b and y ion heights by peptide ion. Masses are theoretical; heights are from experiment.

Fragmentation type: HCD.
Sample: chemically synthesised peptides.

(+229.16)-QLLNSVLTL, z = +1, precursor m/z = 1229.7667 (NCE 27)
BEGIN PEAKS
{884.540, 100} (b6)
{997.624, 96} (b7)
{1098.672, 66} (b8)
{785.472, 42} (b5)
{584.397, 41} (b3)
{698.440, 35} (b4)
{471.313, 25} (b2)
{358.229, 17} (b1)
END PEAKS

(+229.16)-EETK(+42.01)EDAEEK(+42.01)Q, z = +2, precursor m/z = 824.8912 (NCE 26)
BEGIN PEAKS
{317.182, 100} (y2)
{147.076, 65} (y1)
{1332.600, 21} (b9)
{1203.558, 17} (b8)
{1003.478, 15} (b6)
{888.451, 14} (b5)
{759.409, 13} (b4)
{1074.515, 13} (b7)
{446.225, 12} (y3)
{502.243, 6} (b6++)
{589.303, 6} (b3)
{488.255, 5} (b2)
{359.213, 3} (b1)
{537.761, 3} (b7++)
{575.267, 3} (y4)
{646.304, 2} (y5)
{602.283, 1} (b8++)
END PEAKS

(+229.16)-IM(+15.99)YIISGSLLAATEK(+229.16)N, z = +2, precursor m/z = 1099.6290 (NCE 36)
BEGIN PEAKS
{343.254, 100} (b1)
{490.319, 60} (y2)
{720.409, 47} (y4)
{766.437, 46} (b4)
{862.483, 44} (y6)
{653.353, 42} (b3)
{791.446, 41} (y5)
{1319.737, 33} (y11)
{879.521, 30} (b5)
{619.361, 29} (y3)
{975.567, 23} (y7)
{1432.821, 23} (y12)
{1232.705, 22} (y10)
{1088.651, 12} (y8)
{1033.602, 8} (b15++)
{1110.607, 8} (b8)
{1175.683, 8} (y9)
{1223.691, 8} (b9)
{588.345, 7} (y9++)
{966.553, 7} (b6)
{1545.905, 5} (y13)
{1023.575, 4} (b7)
{1708.939, 4} (b14)
END PEAKS

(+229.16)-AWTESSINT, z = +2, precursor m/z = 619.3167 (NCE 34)
BEGIN PEAKS
{891.441, 100} (b6)
{717.377, 35} (b4)
{804.409, 32} (b5)
{234.108, 27} (y2)
{588.334, 21} (b3)
{1004.525, 20} (b7)
{487.287, 15} (b2)
{301.207, 13} (b1)
{120.066, 5} (y1)
END PEAKS

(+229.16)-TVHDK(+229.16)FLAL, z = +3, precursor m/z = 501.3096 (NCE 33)
BEGIN PEAKS
{341.690, 100} (b4++)
{593.853, 84} (b6++)
{520.319, 68} (b5++)
{430.286, 58} (b2)
{284.176, 47} (b3++)
{650.395, 32} (b7++)
{132.102, 21} (y1)
{203.139, 21} (y2)
{685.913, 21} (b8++)
{331.218, 11} (b1)
{682.372, 11} (b4)
{567.345, 5} (b3)
{820.549, 5} (y5)
{935.576, 5} (y6)
END PEAKS

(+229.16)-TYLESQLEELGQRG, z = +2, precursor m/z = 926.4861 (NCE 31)
BEGIN PEAKS
{530.305, 100} (y5)
{494.281, 93} (b2)
{736.408, 93} (b4)
{331.218, 91} (b1)
{1116.564, 90} (y10)
{888.970, 87} (b13++)
{607.365, 69} (b3)
{1521.754, 66} (y13)
{1322.668, 62} (b9)
{659.347, 58} (y6)
{1245.607, 58} (y11)
{951.498, 50} (b6)
{1193.625, 47} (b8)
{1358.691, 46} (y12)
{901.474, 38} (y8)
{417.220, 37} (y4)
{823.440, 29} (b5)
{1064.583, 29} (b7)
{788.390, 21} (y7)
{1435.752, 18} (b10)
{1029.532, 14} (y9)
END PEAKS

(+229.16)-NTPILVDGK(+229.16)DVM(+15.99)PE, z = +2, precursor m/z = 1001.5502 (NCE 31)
BEGIN PEAKS
{756.445, 100} (b10++)
{879.497, 79} (b12++)
{445.261, 78} (b2)
{805.980, 60} (b11++)
{982.577, 58} (b7)
{344.213, 36} (b1)
{1020.523, 31} (y7)
{768.482, 21} (b5)
{655.398, 20} (b4)
{867.550, 19} (b6)
{245.113, 17} (y2)
{698.932, 14} (b9++)
{392.149, 8} (y3)
{1135.550, 7} (y8)
{1234.619, 5} (y9)
{928.024, 4} (b13++)
{1557.840, 4} (y12)
{1347.703, 3} (y10)
{779.423, 2} (y12++)
{1511.883, 2} (b10)
END PEAKS

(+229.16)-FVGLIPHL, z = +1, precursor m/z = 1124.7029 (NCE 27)
BEGIN PEAKS
{759.497, 100} (b5)
{646.413, 33} (b4)
{366.214, 8} (y3)
{993.608, 6} (b7)
{476.307, 3} (b2)
{533.328, 3} (b3)
{269.161, 2} (y2)
{377.239, 2} (b1)
{479.298, 2} (y4)
{649.403, 2} (y6)
{748.472, 2} (y7)
END PEAKS

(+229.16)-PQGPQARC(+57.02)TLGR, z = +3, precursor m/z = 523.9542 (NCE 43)
BEGIN PEAKS
{512.303, 100} (b3)
{175.119, 72} (y1)
{606.303, 43} (y5)
{455.282, 41} (b2)
{698.372, 35} (b11++)
{613.319, 22} (b9++)
{446.272, 21} (y4)
{558.291, 20} (y10++)
{232.140, 19} (y2)
{737.414, 18} (b5)
{345.224, 16} (y3)
{482.780, 13} (b7++)
{622.320, 12} (y11++)
{669.861, 12} (b10++)
{529.780, 7} (y9++)
{562.795, 7} (b8++)
{417.224, 5} (y7++)
{808.451, 5} (b6)
{609.356, 4} (b4)
END PEAKS

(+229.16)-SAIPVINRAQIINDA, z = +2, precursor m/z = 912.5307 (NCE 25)
BEGIN PEAKS
{868.007, 100} (b14++)
{501.323, 84} (b3)
{1323.738, 54} (y12)
{753.472, 24} (b12++)
{388.239, 21} (b2)
{810.493, 19} (b13++)
{696.930, 11} (b11++)
{317.202, 7} (b1)
{697.445, 7} (b5)
{640.388, 5} (b10++)
{540.840, 4} (b8++)
{319.125, 3} (y3)
{1014.533, 3} (y9)
{1127.617, 3} (y10)
{1436.822, 3} (y13)
{1507.859, 3} (y14)
END PEAKS

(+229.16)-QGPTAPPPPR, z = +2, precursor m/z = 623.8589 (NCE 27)
BEGIN PEAKS
{684.388, 100} (b5)
{358.229, 87} (b1)
{563.330, 72} (y5)
{889.489, 58} (y9)
{415.250, 34} (b2)
{832.468, 21} (y8)
{613.351, 16} (b4)
{781.441, 14} (b6)
{634.367, 13} (y6)
{175.119, 11} (y1)
{369.224, 10} (y3)
{466.277, 7} (y4)
{272.172, 6} (y2)
END PEAKS

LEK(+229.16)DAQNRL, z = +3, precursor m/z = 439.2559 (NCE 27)
BEGIN PEAKS
{537.317, 100} (y7++)
{601.838, 53} (y8++)
{530.305, 39} (y4)
{716.369, 21} (y6)
{243.134, 20} (b2)
{601.342, 20} (y5)
{402.246, 15} (y3)
{300.700, 13} (b3++)
{358.213, 11} (b4++)
{592.833, 9} (b8++)
{600.392, 3} (b3)
{715.419, 3} (b4)
{393.732, 2} (b5++)
{288.203, 1} (y2)
{786.456, 1} (b5)
END PEAKS

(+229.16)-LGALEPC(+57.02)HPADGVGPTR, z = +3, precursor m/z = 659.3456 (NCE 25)
BEGIN PEAKS
{869.448, 100} (y9)
{632.299, 86} (y12++)
{554.295, 80} (b8++)
{713.440, 80} (b5)
{435.227, 36} (y9++)
{695.853, 32} (b11++)
{586.331, 30} (y6)
{970.523, 30} (b7)
{503.757, 27} (y10++)
{638.339, 12} (b10++)
{584.397, 10} (b4)
{773.898, 9} (b13++)
{430.241, 8} (y4)
{701.358, 8} (y7)
{772.395, 8} (y8)
{1107.582, 7} (b8)
{471.313, 6} (b3)
{1006.506, 6} (y10)
{802.409, 5} (b14++)
{175.119, 4} (y1)
{602.821, 4} (b9++)
{724.364, 4} (b12++)
{817.391, 4} (y16++)
{343.254, 3} (b1)
{583.772, 3} (y11++)
{373.219, 2} (y3)
{529.309, 2} (y5)
{1263.590, 2} (y12)
{901.459, 1} (b16++)
END PEAKS